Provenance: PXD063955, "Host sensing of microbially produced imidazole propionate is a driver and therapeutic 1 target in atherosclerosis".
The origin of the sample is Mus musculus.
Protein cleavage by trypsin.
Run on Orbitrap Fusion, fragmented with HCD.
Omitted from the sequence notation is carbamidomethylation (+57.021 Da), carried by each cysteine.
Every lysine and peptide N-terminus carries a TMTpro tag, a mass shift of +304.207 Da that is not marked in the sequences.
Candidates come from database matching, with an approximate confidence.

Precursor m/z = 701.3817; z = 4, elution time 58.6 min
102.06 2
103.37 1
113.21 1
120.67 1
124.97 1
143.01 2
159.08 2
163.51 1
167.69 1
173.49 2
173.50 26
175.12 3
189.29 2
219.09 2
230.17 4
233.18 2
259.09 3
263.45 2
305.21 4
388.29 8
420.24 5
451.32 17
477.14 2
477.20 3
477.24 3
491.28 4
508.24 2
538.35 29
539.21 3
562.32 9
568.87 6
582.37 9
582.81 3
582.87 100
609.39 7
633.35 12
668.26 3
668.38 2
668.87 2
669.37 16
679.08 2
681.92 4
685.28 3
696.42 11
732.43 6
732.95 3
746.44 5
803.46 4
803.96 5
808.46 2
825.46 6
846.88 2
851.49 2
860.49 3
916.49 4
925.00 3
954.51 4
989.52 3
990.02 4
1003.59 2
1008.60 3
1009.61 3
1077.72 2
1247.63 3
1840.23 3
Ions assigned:
- y1 +K, 451.32
- y2 +S, 538.35
- y3 +A, 609.39
- y4 +S, 696.42
- y5 +E, 825.46
- y6 +E, 954.51
- b1 +D, 420.24
- b2 +A, 491.28
- b3 +A, 562.32
- b4 +A, 633.35
- b5 +V, 732.43
- b6++ +K, 582.87
- b8++ +PT, 681.92
- b9++ +E, 746.44
- b10++ +N, 803.46
- b11++ +N, 860.49
- b12++ +E, 925.00
- b13++ +E, 989.52
- b11-H2O++, 851.49
- b12-NH3++, 916.49
- SA internal, 159.08
- EE internal, 259.09
- PTENNE internal, 685.28
- Imm-E, 102.06
- cleaved tag, 305.21
- b10++ isotope, 803.96
- b13++ isotope, 990.02
Top hit: DAAAVKPTENNEEESASK, probability 99%
Elemental formula: C100[13C]21H199N25[15N]6O43; Monoisotopic mass: 2801.4865 Da; Error: +4.0 ppm; Explained intensity: 65%; Cleavages seen: 16 of 17; Source protein: Eukaryotic translation initiation factor 5B (Eif5b, Q05D44); Residues: 77-94